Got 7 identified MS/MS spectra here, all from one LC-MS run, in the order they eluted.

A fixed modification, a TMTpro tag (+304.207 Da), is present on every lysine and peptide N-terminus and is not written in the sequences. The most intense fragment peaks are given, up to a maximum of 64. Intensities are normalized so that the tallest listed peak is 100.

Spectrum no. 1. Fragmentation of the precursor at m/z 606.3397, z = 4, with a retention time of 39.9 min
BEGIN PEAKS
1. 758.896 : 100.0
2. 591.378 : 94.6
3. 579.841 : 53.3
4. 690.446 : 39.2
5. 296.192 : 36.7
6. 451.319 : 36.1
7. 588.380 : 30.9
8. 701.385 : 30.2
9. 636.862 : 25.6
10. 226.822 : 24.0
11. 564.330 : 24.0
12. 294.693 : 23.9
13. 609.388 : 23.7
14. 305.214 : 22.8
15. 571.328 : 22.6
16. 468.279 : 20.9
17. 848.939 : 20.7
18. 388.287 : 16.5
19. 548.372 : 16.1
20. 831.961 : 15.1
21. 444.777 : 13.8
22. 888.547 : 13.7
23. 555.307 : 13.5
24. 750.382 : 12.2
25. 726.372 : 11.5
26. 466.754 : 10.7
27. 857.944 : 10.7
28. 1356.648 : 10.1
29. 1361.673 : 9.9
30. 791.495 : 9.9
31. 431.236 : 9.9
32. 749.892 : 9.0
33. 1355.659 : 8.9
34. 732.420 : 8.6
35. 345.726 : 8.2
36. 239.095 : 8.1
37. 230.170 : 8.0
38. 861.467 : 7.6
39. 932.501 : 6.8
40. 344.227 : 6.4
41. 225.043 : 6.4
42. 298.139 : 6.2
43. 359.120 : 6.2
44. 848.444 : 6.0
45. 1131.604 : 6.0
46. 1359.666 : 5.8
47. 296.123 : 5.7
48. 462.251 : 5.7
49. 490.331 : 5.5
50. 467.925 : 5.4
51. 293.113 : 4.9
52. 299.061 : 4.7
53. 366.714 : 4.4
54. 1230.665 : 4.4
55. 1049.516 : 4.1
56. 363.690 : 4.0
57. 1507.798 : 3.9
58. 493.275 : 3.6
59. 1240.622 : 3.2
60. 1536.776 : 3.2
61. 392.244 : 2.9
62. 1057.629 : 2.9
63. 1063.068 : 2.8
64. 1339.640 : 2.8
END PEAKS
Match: YSNGKNEDPTVGTK [99%]
Share of listed intensity explained: 65%; Protein's organism: Bdellovibrio bacteriovorus; Observed mass: 2421.330 Da; Order not fixed by the main ion series: N3-G4, P9-T10, G12-T13
Ion assignments: 296.192 is y3-18(2+); 305.214 is whole tag; 345.726 is y4-18(2+); 359.120 is NED internal; 444.777 is y6-18(2+); 451.319 is y1; 468.279 is b1; 490.331 is GK internal; 555.307 is b2; 571.328 is b5-17(2+); 579.841 is b5(2+); 591.378 is y3-18; 609.388 is y3; 636.862 is b6(2+); 690.446 is y4-18; 701.385 is b7(2+); 726.372 is b4; 749.892 is b8-18(2+); 750.382 is b8-17(2+); 758.896 is b8(2+); 791.495 is y5-18; 848.939 is b10-18(2+); 857.944 is b10(2+); 888.547 is y6-18

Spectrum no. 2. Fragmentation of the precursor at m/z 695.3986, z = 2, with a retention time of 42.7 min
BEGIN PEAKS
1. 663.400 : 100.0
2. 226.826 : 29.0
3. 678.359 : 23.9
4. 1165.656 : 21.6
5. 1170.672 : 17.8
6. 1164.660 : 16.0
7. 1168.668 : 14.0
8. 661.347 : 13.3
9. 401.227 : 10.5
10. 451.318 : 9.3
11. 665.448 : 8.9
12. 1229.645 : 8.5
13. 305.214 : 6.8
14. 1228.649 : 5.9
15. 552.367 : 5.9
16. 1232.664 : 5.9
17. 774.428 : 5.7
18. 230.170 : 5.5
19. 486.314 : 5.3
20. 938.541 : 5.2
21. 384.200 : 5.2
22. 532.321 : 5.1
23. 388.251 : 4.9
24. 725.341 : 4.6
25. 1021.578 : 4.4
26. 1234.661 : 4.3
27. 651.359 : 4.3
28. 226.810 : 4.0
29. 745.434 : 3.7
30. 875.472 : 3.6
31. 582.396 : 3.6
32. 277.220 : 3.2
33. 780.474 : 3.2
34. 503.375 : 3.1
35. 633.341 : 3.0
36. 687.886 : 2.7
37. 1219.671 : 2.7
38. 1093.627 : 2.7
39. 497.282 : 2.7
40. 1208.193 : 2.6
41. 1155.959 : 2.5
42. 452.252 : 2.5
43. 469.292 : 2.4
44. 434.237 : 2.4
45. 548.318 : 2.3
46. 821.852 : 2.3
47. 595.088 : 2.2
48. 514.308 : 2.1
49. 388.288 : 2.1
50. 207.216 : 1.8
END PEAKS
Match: M[Oxidation]GTDITK [90%]
Share of listed intensity explained: 41%; Protein's organism: Bdellovibrio bacteriovorus; Observed mass: 1388.783 Da; Order not fixed by the main ion series: G2-T3
Ion assignments: 305.214 is whole tag; 451.318 is y1; 452.252 is b1; 552.367 is y2; 661.347 is b4-64; 663.400 is precursor-64(2+); 665.448 is y3; 725.341 is b4; 774.428 is b5-64; 780.474 is y4; 875.472 is b6-64; 938.541 is y6

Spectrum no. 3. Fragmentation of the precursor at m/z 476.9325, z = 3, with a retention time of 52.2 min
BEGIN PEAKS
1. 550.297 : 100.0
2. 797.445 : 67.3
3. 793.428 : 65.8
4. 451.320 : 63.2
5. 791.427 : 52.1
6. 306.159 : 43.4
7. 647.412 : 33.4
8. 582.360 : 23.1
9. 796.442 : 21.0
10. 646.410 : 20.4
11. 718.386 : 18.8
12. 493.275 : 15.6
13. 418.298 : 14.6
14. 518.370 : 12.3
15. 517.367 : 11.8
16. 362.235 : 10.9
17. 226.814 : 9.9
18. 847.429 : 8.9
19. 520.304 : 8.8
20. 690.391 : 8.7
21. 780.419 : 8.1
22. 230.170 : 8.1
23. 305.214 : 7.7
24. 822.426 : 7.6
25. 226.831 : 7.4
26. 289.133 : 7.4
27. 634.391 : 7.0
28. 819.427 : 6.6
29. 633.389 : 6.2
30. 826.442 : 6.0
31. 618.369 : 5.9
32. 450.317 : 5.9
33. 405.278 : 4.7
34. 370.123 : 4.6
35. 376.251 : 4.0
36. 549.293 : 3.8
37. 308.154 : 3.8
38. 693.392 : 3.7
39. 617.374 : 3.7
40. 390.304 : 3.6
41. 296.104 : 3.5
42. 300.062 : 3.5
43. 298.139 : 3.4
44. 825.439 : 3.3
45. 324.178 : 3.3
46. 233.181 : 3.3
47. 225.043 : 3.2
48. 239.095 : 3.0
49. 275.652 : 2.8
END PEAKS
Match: GMGPAEMK [99%]
Share of listed intensity explained: 35%; Protein's organism: Bdellovibrio bacteriovorus; Observed mass: 1427.776 Da; Order not fixed by the main ion series: P4-A5
Ion assignments: 298.139 is PAE internal; 305.214 is whole tag; 362.235 is b1; 451.320 is y1; 493.275 is b2; 550.297 is b3; 582.360 is y2; 690.391 is a5; 693.392 is y3-18; 718.386 is b5; 847.429 is b6

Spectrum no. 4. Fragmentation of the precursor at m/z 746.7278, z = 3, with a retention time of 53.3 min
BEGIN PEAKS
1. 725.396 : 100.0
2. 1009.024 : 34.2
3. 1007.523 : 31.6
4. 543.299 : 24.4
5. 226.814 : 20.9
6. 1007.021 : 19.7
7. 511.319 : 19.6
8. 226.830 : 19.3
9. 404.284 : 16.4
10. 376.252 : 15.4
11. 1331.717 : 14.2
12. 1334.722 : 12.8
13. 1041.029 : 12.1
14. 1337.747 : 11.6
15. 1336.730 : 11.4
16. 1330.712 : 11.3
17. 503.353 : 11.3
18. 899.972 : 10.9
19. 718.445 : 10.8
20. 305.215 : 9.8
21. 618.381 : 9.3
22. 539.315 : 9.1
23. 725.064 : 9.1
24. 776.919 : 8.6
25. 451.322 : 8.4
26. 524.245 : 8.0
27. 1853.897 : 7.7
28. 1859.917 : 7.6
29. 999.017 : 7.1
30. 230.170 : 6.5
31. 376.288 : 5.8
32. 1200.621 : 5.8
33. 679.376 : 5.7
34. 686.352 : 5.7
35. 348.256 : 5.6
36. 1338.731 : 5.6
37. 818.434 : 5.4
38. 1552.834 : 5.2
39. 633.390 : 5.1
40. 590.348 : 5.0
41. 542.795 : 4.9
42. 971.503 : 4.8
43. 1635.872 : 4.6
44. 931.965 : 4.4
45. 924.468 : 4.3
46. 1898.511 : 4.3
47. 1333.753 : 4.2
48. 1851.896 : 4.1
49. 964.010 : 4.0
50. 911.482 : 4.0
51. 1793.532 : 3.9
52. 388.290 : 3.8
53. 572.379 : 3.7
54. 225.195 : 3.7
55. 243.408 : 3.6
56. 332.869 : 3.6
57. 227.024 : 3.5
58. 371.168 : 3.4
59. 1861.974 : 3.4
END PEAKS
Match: AYM[Oxidation]GPVVDKEAYDR [90%]
Share of listed intensity explained: 39%; Protein's organism: Bdellovibrio bacteriovorus; Observed mass: 2237.162 Da; Order not fixed by the main ion series: G4-V7, K9-E10, A11-R14
Ion assignments: 305.215 is whole tag; 348.256 is a1; 376.252 is b1; 511.319 is a2; 524.245 is y4; 539.315 is b2; 543.299 is y6(2+); 679.376 is b4-64; 686.352 is b3; 725.396 is precursor-64(3+); 776.919 is y11(2+); 899.972 is y13-64(2+); 931.965 is y13(2+); 1200.621 is y7; 1552.834 is y11; 1635.872 is y12-64

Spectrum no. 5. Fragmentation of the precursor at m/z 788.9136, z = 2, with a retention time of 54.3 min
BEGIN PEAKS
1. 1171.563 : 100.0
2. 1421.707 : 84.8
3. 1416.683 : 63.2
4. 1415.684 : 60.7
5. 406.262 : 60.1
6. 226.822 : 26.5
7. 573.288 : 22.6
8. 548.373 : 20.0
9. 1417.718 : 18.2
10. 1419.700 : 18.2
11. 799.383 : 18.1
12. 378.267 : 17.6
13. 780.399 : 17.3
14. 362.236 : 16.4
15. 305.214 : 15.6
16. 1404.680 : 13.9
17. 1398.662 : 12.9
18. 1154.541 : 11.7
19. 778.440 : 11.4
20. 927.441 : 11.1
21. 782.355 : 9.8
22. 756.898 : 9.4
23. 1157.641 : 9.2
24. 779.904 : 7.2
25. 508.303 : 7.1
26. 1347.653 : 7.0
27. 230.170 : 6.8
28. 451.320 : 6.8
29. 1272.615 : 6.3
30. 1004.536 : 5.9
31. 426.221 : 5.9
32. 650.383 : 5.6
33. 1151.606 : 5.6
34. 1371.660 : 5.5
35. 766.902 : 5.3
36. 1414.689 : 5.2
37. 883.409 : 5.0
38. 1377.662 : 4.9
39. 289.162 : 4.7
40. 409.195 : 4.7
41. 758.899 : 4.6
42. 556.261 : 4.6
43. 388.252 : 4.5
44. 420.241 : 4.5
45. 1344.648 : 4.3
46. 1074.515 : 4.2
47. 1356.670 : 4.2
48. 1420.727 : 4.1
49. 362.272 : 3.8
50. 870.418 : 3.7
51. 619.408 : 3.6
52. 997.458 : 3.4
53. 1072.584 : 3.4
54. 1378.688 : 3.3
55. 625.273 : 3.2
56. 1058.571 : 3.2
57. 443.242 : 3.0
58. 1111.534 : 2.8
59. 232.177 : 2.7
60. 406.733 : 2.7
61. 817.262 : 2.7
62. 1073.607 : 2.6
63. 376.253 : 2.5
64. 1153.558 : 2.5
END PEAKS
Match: TPFGAPEFHNR [99%]
Share of listed intensity explained: 42%; Protein's organism: Bdellovibrio bacteriovorus; Observed mass: 1575.813 Da; Order not fixed by the main ion series: P6-E7, N10-R11
Ion assignments: 289.162 is y2; 305.214 is whole tag; 378.267 is a1; 406.262 is b1; 409.195 is y3-17; 426.221 is y3; 556.261 is y4-17; 573.288 is y4; 625.273 is PEFHN internal; 650.383 is b3; 778.440 is b5; 779.904 is precursor-18(2+); 780.399 is precursor-17(2+); 782.355 is y6-17; 799.383 is y6; 870.418 is y7; 927.441 is y8; 1004.536 is b7; 1074.515 is y9; 1151.606 is b8; 1153.558 is y10-18; 1154.541 is y10-17; 1171.563 is y10

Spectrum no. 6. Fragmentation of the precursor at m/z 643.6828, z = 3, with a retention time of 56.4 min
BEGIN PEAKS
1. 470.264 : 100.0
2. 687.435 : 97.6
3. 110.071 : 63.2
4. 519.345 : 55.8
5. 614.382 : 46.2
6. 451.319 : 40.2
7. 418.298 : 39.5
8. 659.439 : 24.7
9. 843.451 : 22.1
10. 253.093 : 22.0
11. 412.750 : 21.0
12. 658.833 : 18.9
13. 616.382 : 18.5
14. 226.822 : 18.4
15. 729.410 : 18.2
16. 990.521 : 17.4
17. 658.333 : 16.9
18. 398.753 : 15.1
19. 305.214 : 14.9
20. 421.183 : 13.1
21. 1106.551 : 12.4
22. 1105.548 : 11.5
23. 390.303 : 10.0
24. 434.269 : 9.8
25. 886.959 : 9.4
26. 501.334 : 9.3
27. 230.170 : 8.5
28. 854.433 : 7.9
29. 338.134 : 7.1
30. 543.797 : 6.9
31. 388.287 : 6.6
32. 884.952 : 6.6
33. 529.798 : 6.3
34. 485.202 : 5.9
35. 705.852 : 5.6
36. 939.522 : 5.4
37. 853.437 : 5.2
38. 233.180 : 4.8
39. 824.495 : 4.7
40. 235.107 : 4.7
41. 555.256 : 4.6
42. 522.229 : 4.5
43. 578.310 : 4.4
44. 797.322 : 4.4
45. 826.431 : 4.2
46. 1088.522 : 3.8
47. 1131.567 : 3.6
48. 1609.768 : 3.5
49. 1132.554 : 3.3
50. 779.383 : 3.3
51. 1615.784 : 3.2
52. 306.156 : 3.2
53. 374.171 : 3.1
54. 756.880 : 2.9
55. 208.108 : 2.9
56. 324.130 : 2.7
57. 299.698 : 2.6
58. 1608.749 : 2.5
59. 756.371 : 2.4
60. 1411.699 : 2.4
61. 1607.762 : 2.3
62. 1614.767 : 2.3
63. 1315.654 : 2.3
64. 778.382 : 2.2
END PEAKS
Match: ITPAHDFNDYK [99%]
Share of listed intensity explained: 79%; Protein's organism: Bdellovibrio bacteriovorus; Observed mass: 1928.027 Da; Order not fixed by the main ion series: P3-A4
Ion assignments: 110.071 is immonium H; 253.093 is HD internal; 305.214 is whole tag; 306.156 is PAH internal; 324.130 is AHD internal; 390.303 is a1; 412.750 is b5(2+); 418.298 is b1; 421.183 is PAHD internal; 451.319 is y1; 470.264 is b6(2+); 501.334 is b2-18; 519.345 is b2; 543.797 is b7(2+); 614.382 is y2; 658.333 is b9(2+); 658.833 is b9(2+) iso1; 659.439 is a4; 687.435 is b4; 705.852 is y9(2+); 729.410 is y3; 756.371 is y10(2+); 824.495 is b5; 826.431 is y4-17; 843.451 is y4; 939.522 is b6; 990.521 is y5; 1088.522 is y6-17; 1105.548 is y6; 1106.551 is y6 iso1; 1315.654 is b9

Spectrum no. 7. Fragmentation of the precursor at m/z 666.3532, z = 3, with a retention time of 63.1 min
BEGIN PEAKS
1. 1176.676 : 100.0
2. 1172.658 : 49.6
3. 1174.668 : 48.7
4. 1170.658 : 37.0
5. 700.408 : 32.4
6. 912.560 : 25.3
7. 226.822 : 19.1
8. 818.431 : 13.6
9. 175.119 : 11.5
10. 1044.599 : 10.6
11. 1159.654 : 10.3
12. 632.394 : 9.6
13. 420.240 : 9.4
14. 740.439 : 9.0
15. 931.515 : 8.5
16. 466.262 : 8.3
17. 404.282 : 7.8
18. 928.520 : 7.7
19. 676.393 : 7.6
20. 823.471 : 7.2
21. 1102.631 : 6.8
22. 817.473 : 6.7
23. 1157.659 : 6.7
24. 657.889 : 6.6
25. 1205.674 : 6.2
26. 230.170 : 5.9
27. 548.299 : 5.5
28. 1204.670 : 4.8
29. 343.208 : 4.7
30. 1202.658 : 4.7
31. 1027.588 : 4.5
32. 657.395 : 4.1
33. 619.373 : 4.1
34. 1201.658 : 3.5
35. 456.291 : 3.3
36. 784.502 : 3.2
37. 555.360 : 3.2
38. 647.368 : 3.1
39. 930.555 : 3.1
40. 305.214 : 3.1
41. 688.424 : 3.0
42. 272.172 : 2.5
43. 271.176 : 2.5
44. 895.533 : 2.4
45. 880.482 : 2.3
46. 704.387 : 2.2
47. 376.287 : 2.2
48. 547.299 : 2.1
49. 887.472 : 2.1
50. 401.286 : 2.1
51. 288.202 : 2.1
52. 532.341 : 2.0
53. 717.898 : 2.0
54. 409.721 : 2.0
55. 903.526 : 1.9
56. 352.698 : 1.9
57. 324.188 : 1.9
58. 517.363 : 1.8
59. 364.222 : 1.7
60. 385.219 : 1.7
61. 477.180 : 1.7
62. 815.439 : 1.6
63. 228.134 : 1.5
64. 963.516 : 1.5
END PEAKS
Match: NISGFGTEM[Oxidation]GGAVIAPR [90%]
Share of listed intensity explained: 11%; Protein's organism: Bdellovibrio bacteriovorus; Observed mass: 1996.038 Da; Order not fixed by the main ion series: N1-I2, F5-G6, T7-E8, G10-A12
Ion assignments: 175.119 is y1; 272.172 is y2; 305.214 is whole tag; 343.208 is y3; 456.291 is y4; 532.341 is b2; 555.360 is y5; 619.373 is b3; 676.393 is b4; 740.439 is y8; 823.471 is y9-64; 880.482 is b6; 887.472 is y9; 963.516 is b7-18
Probable second peptide in the scan: DQVGNILIR [z=2] - 288.202 is y2; 401.286 is y3; 548.299 is b2; 647.368 is b3; 704.387 is b4; 784.502 is y7; 818.431 is b5; 912.560 is y8; 931.515 is b6; 1044.599 is b7

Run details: Source organism: Bdellovibrio bacteriovorus HD100. Recorded for this sample: strain: HD100 and K-12 MG1655; material: cell pellet; genotype: wild type; medium: Ca/HEPES buffer. Protein cleavage by trypsin. The spectra were recorded on Orbitrap Fusion Lumos.